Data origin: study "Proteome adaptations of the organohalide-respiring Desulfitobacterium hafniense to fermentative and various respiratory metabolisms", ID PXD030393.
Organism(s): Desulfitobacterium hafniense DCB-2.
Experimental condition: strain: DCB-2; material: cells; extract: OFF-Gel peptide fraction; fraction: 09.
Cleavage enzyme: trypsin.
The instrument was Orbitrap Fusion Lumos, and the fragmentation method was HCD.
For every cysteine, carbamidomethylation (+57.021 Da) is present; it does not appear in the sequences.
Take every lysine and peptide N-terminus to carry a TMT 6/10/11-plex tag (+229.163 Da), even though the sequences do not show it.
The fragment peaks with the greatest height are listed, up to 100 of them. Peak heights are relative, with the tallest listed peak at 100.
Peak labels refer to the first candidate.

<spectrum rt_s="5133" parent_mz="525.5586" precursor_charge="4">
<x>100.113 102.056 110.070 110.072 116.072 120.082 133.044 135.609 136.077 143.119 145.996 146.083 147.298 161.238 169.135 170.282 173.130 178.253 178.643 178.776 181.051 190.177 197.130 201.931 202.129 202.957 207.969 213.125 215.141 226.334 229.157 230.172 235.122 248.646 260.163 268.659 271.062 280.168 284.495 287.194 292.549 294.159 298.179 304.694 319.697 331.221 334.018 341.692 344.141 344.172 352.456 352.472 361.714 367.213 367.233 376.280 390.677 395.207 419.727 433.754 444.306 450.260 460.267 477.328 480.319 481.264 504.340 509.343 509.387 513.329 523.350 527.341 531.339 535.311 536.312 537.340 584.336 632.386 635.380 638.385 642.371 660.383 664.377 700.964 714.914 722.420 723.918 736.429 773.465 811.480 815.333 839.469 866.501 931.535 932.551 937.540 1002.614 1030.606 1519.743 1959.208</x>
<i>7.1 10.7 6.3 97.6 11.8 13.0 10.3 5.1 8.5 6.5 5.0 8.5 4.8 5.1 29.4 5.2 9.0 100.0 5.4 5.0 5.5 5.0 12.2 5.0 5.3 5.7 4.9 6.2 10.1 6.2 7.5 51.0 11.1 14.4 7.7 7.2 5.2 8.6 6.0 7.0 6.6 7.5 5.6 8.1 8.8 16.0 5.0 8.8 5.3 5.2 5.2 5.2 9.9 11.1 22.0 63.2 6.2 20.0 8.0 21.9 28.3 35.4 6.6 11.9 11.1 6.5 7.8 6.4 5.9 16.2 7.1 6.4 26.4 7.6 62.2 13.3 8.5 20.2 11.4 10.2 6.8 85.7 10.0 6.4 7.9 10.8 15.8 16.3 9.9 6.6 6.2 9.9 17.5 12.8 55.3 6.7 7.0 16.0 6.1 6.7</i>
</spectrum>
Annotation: y1 +K = 376.280 | y2 +C = 536.312 | y2^2 = 268.659 | y3 +V = 635.380 | y4 +T = 736.429 | y6 +PV = 932.551 | y7^2 +H = 535.311 | b1 +T = 331.221 | b2 +I = 444.306 | b3 +S = 531.339 | b4 +E = 660.383 | b5 +I = 773.465 | b7 +TG = 931.535 | b8 +V = 1030.606 | b9^2 +H = 584.336 | b3-H2O = 513.329 | b4-H2O = 642.371 | b12-H2O^2 = 723.918 | a4 = 632.386 | a8 = 1002.614 | PVT-H2O internal = 280.168 | GVH internal = 294.159 | PVT internal = 298.179 | TGVH internal = 395.207 | imm(E) = 102.056 | imm(H) = 110.072 | imm(C(cam)) = 133.044 | whole tag = 230.172
Leading candidate: TISEITGVHPVTVCK (prob. 0.99)
Modifications: only the fixed ones
Error: +9.1 ppm
Matched intensity: 49%
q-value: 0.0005
Protein match: Transcriptional regulator, Crp/Fnr family (Dhaf_2618, B8FVD5)
Protein positions: 178-192
Residues the ladder does not order: T6-G7, P10-V11